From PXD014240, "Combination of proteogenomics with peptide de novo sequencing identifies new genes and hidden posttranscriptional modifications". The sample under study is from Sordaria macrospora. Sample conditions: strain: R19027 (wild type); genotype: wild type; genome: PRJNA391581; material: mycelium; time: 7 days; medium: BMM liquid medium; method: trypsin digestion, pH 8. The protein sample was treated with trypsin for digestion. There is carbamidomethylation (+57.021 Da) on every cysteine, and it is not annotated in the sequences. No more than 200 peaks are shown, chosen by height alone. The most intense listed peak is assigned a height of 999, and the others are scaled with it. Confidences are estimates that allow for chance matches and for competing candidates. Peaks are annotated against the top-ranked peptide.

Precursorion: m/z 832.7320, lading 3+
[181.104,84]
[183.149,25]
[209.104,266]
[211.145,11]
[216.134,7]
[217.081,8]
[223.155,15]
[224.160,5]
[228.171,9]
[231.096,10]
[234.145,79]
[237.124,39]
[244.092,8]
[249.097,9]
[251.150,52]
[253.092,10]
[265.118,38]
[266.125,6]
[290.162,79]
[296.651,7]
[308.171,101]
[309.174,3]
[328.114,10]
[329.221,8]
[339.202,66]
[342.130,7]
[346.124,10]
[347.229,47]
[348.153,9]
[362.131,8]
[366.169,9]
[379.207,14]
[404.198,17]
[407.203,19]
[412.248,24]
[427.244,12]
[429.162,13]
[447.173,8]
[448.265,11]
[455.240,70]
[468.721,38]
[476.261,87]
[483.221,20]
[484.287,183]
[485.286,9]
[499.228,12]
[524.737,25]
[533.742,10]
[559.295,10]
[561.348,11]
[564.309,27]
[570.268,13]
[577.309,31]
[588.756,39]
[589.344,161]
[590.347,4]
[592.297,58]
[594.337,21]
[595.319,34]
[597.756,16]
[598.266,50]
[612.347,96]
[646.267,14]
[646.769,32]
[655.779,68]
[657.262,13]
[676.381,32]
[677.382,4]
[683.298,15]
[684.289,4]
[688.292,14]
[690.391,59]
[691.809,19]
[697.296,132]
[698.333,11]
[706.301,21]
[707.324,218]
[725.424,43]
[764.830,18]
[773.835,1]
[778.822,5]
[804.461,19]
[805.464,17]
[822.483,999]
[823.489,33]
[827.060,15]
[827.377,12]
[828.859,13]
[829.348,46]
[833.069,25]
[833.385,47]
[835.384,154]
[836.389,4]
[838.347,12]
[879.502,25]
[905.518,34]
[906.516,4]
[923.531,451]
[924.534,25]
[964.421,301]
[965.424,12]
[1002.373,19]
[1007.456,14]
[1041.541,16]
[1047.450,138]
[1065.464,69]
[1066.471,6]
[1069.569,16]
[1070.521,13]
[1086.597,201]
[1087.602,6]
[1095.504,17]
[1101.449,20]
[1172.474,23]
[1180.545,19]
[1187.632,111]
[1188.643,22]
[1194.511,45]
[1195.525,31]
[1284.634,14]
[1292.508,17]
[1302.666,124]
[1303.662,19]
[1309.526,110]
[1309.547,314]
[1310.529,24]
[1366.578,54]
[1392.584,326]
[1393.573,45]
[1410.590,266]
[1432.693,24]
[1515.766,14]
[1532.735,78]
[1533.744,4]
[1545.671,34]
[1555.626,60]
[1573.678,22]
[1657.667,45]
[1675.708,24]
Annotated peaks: 234.15 -> y2 +SK, 347.23 -> y3 +I, 484.29 -> y4 +H, 612.35 -> y5 +Q, 725.42 -> y6 +L, 822.48 -> y7 +P, 923.53 -> y8 +T, 1086.60 -> y9 +Y, 1187.63 -> y10 +T, 1302.67 -> y11 +D, 1532.74 -> y13 +TE, 209.10 -> b2 +HA, 308.17 -> b3 +V, 455.24 -> b4 +F, 592.30 -> b5 +H, 296.65 -> b5 2+, 707.32 -> b6 +D, 835.38 -> b7 +Q, 964.42 -> b8 +E, 1065.46 -> b9 +T, 1194.51 -> b10 +E, 597.76 -> b10 2+, 1309.55 -> b11 +D, 1410.59 -> b12 +T, 1573.68 -> b13 +Y, 216.13 -> y2-H2O, 329.22 -> y3-H2O, 594.34 -> y5-H2O, 595.32 -> y5-NH3, 804.46 -> y7-H2O, 905.52 -> y8-H2O, 1069.57 -> y9-NH3, 290.16 -> b3-H2O, 1047.45 -> b9-H2O, 588.76 -> b10-H2O 2+, 1292.51 -> b11-NH3, 646.27 -> b11-H2O 2+, 646.77 -> b11-NH3 2+, 1392.58 -> b12-H2O, 697.30 -> b12-NH3 2+, 1555.63 -> b13-H2O, 778.82 -> b13-NH3 2+, 1657.67 -> b14-NH3, 828.86 -> b14-H2O 2+, 829.35 -> b14-NH3 2+, 427.24 -> a4, 827.06 -> precursor-NH3 3+, 183.15 -> PL-CO internal, 211.15 -> PL internal, 217.08 -> DT internal, 223.16 -> HI-CO internal, 231.10 -> ET internal, 237.12 -> TY-CO internal, 244.09 -> DQ internal, 251.15 -> HI internal, 253.09 -> HD internal, 265.12 -> TY internal, 266.13 -> QH internal, 328.11 -> TED-H2O internal, 339.20 -> PLQ internal, 346.12 -> TED internal, 379.21 -> LQH internal, 447.17 -> TEDT internal, 476.26 -> PLQH internal, 499.23 -> VFHD internal, 589.34 -> PLQHI internal, 676.38 -> PLQHIS internal, 224.16 -> HI-CO internal iso1, 309.17 -> b3 iso1, 485.29 -> y4 iso1, 590.35 -> PLQHI internal iso1, 677.38 -> PLQHIS internal iso1, 805.46 -> y7-H2O iso1, 823.49 -> y7 iso1, 836.39 -> b7 iso1, 906.52 -> y8-H2O iso1, 924.53 -> y8 iso1, 965.42 -> b8 iso1, 1066.47 -> b9 iso1, 1087.60 -> y9 iso1, 1188.64 -> y10 iso1, 1195.53 -> b10 iso1, 1303.66 -> y11 iso1, 1533.74 -> y13 iso1
Peptide call: HAVFHDQETEDTYTPLQHISK - firm
Formula: C110H162N30O37
Theoretical neutral mass: 2495.1717 Da
Intensity explained: 83%
Bond coverage: 18 of 20
Source protein: Transketolase-like pyrimidine-binding domain-containing protein (SMACR_04160, A0A8S8ZP83)
Position in protein: 123-143
Measured neutral mass: 2495.174 Da
Order not shown by the fragments: H1-A2, S20-K21